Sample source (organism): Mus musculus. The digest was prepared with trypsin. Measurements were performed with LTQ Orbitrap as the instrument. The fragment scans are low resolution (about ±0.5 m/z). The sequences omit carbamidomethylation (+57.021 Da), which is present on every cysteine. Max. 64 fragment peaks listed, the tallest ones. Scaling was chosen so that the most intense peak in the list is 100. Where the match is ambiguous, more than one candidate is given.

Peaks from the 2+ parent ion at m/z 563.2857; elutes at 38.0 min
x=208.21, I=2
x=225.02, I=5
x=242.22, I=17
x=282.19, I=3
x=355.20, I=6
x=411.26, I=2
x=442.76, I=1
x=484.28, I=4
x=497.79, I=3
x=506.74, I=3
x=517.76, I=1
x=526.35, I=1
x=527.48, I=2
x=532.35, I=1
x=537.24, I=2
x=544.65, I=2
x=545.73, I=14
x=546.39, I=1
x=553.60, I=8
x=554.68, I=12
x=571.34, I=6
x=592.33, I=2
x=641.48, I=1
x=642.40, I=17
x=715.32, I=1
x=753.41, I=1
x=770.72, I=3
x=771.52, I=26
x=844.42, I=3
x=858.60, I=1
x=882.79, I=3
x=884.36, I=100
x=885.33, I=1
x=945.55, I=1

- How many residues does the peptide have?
  9 amino acid residues.

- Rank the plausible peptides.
  LQLEACETR[Label:13C(6)]
Confidence: 99%

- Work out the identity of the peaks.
  - 225.02: b2-NH3
- 242.22: b2
- 282.19: y2
- 355.20: b3
- 411.26: y3
- 484.28: b4
- 497.79: y8-H2O^2
- 506.74: y8^2
- 571.34: y4
- 642.40: y5
- 771.52: y6
- 844.42: b7
- 884.36: y7
- 885.33: y7 13C

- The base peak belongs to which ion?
  m/z 884.36 = y7; the last 7 residues (LEACETR), charge 1+.

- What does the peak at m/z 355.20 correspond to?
  The ion observed at m/z 355.20 is b3. It represents the first 3 residues (LQL), charge 1+.

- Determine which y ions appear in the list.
  y2, y3, y4, y5, y6, y7 and y8.

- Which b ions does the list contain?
  b2, b3, b4 and b7.